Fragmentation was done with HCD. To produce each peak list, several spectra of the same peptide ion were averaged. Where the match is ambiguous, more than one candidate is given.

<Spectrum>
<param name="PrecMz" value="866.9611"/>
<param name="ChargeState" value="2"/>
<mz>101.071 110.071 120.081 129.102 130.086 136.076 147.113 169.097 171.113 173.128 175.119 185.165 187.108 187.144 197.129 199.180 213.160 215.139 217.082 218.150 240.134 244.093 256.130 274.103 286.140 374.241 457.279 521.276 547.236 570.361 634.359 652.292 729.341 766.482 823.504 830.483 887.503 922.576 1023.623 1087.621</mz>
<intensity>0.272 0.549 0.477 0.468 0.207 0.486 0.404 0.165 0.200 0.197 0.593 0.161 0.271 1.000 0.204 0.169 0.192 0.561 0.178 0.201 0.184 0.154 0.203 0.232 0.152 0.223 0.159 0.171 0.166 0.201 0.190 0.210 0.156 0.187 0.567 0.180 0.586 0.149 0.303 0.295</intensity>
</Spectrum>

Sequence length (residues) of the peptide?
Number of residues: 18.

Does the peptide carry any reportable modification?
Yes. On the peptide: oxidation on M14.

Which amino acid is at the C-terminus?
Lysine, i.e. K.

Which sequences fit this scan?
VSSSEGVTVGPVLM(ox)GVAK
How sure: 0.99

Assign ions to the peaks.
147.113 = y1, 218.150 = y2, 374.241 = y4, 521.276 = y5, 634.359 = y6, 830.483 = y8, 887.503 = y9, 1087.621 = y11, 187.108 = b2, 547.236 = b6, 129.102 = y1-H2O, 130.086 = y1-NH3, 457.279 = y5-CH4SO, 570.361 = y6-CH4SO, 766.482 = y8-CH4SO, 823.504 = y9-CH4SO, 922.576 = y10-CH4SO, 1023.623 = y11-CH4SO, 169.097 = b2-H2O, 256.130 = b3-H2O, 729.341 = b8-H2O, 274.103 = int(SEG), 286.140 = int(EGV)

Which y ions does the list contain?
y1, y2, y4, y5, y6, y8, y9 and y11.

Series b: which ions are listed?
b2 and b6.

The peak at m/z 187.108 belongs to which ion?
The peak at m/z 187.108 is the ion b2, which here means the first 2 residues (VS), charge 1+.